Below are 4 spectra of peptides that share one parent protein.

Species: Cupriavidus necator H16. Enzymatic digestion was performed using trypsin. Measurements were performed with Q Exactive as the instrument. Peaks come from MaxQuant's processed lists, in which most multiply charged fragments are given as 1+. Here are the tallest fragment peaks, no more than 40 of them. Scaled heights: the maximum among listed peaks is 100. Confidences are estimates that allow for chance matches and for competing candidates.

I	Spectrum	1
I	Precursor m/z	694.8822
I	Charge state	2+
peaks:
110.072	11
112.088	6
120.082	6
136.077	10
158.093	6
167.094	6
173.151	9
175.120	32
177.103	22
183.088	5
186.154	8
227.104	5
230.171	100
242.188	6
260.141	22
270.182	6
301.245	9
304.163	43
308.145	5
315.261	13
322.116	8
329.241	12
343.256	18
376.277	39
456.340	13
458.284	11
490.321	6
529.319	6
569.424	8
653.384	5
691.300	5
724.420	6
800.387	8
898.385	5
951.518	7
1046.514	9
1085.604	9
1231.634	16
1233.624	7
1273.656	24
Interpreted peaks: 175.120 is y1 +R, 304.163 is y2 +E, 691.300 is y6, 1046.514 is y9 +LIQ(deam), 343.256 is b1 +(tmt)-I, 456.340 is b2 +L, 569.424 is b3 +I, 1085.604 is b8, 158.093 is y1-NH3, 315.261 is a1, 112.088 is imm(R-NH3), 230.171 is whole tag
Interpretation: (tmt)-ILIQ(deam)GNTDER - probable

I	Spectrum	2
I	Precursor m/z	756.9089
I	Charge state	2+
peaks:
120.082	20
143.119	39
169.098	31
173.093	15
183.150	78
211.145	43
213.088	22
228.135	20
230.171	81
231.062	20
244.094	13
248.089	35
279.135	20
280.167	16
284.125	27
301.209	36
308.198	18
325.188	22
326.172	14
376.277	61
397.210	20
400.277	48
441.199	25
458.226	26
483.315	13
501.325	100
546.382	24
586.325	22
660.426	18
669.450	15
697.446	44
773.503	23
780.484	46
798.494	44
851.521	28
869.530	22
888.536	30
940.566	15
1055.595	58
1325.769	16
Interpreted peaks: 248.089 is y2 +ND, 458.226 is y4 +PL, 301.209 is b1 +(tmt)-A, 400.277 is b2 +V, 501.325 is b3 +T, 697.446 is b5 +PV, 798.494 is b6 +T, 869.530 is b7 +A, 940.566 is b8 +A, 1055.595 is b9 +D, 231.062 is y2-NH3, 441.199 is y4-NH3, 483.315 is b3-H2O, 780.484 is b6-H2O, 851.521 is b7-H2O, 669.450 is a5, 173.093 is internal TA, 183.150 is internal PL-CO, 211.145 is internal PL, 213.088 is internal DP, 228.135 is internal LN, 284.125 is internal ADP, 325.188 is internal PLN, 326.172 is internal DPL, 397.210 is internal ADPL, 230.171 is whole tag
Interpretation: (tmt)-AVTPVTAADPLND - secure

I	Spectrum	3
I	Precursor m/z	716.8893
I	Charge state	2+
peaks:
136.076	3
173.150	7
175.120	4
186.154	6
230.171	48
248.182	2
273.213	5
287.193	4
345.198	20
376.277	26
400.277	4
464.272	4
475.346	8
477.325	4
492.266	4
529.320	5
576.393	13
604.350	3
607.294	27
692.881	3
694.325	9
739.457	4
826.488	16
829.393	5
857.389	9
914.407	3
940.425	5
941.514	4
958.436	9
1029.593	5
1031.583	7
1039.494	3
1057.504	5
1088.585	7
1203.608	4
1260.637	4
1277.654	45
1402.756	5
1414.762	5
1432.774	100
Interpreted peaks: 376.277 is y1 +K(tmt), 475.346 is y2 +V, 576.393 is y3 +T, 739.457 is y4 +Y, 826.488 is y5 +S, 941.514 is y6 +D, 1088.585 is y7 +F, 345.198 is b1 +(tmt)-D, 492.266 is b2 +F, 607.294 is b3 +D, 694.325 is b4 +S, 857.389 is b5 +Y, 958.436 is b6 +T, 1057.504 is b7 +V, 940.425 is b6-H2O, 1039.494 is b7-H2O, 464.272 is a2, 829.393 is a5, 1432.774 is precursor, 136.076 is imm(Y), 230.171 is whole tag
Interpretation: (tmt)-DFDSYTVK(tmt) - secure

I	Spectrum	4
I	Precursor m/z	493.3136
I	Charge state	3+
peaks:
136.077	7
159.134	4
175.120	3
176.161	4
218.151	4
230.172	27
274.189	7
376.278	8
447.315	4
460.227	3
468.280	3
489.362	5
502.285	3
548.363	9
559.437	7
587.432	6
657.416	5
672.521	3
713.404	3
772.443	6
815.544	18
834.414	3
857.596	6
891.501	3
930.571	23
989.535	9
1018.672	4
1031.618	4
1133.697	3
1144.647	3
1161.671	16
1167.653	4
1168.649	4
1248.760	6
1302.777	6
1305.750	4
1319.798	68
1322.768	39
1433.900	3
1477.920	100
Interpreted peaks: 376.278 is y1 +K(tmt), 447.315 is y2 +A, 548.363 is y3 +T, 891.501 is y6 +LDD, 587.432 is b1 +(tmt)-K(tmt), 815.544 is b3 +LD, 930.571 is b4 +D, 1031.618 is b5 +T, 559.437 is a1, 672.521 is a2, 1477.920 is precursor, 230.172 is whole tag
Interpretation: (tmt)-K(tmt)LDDTAK(tmt) - secure

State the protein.
Peptidoglycan-associated lipoprotein (opcL, Q0K7W6).

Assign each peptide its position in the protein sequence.
KLDDTAK (25-31), AVTPVTAADPLND (44-56), DFDSYTVK (69-76), ILIQGNTDER (98-107).

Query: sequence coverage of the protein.
38 out of 168 residues (23%).